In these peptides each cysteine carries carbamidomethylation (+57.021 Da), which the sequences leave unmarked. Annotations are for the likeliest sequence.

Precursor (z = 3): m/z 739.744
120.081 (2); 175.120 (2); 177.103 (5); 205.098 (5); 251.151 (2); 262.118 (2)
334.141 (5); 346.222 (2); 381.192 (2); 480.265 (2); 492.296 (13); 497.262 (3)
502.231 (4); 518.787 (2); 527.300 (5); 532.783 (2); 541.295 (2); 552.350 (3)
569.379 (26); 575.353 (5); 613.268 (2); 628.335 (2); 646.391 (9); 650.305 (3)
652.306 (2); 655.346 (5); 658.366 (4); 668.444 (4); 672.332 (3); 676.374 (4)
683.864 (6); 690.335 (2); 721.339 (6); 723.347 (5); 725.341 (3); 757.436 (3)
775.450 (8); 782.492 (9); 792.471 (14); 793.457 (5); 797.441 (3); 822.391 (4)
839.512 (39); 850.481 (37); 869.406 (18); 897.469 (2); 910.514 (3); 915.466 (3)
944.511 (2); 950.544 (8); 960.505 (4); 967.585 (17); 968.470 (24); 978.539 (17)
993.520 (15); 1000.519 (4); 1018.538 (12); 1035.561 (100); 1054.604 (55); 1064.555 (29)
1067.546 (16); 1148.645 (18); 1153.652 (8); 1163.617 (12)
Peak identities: 175.120 y1+; 251.151 b2+; 346.222 b3-H2O+; 492.296 b4+; 497.262 b8++; 502.231 int PSVW(diox); 532.783 b9++; 552.350 y5-NH3+; 569.379 y5+; 658.366 b6-H2O+; 668.444 y6+; 672.332 int PSVW(diox)AV; 676.374 b6+; 757.436 b7-H2O+; 775.450 b7+; 782.492 y7+; 839.512 y8+; 950.544 y9-NH3+; 993.520 b8+; 1054.604 y10+; 1064.555 b9+; 1163.617 b10+
ID: HLLQPSVW(diox)AVSQGNVPALIR
Conf.: good
PTMs: dioxidation on W8
Calculated mass: 2216.2066 Da
Matched intensity: 39%
Backbone bonds with an ion: 12 of 19
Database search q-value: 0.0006
From protein: Importin-alpha re-exporter, putative (BN1205_056990, A0A125YW03)
Organism: Toxoplasma gondii
Observed mass: 2216.210 Da
Residues the ladder does not order: H1-L2, L3-Q4, P5-S6, S11-Q12, P16-I19

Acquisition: The study covers Homo sapiens and Toxoplasma gondii RH. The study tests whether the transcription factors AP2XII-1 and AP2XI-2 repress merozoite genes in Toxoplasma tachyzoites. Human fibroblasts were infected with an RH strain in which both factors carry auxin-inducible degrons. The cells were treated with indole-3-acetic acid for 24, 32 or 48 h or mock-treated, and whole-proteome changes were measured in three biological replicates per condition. Sample conditions: strain: RH AP2XII-1 mAID / AP2XI-2 mAID; material: infected human foreskin fibroblast cells; genotype: AP2XII-1 and AP2XI-2 conditional double knockdown (auxin-inducible degron); treatment: indole-3-acetic acid (AP2 depletion); time: 48 h; medium: DMEM with 10% fetal bovine serum. Enzymatic digestion was performed using trypsin. Measured on Q Exactive HF.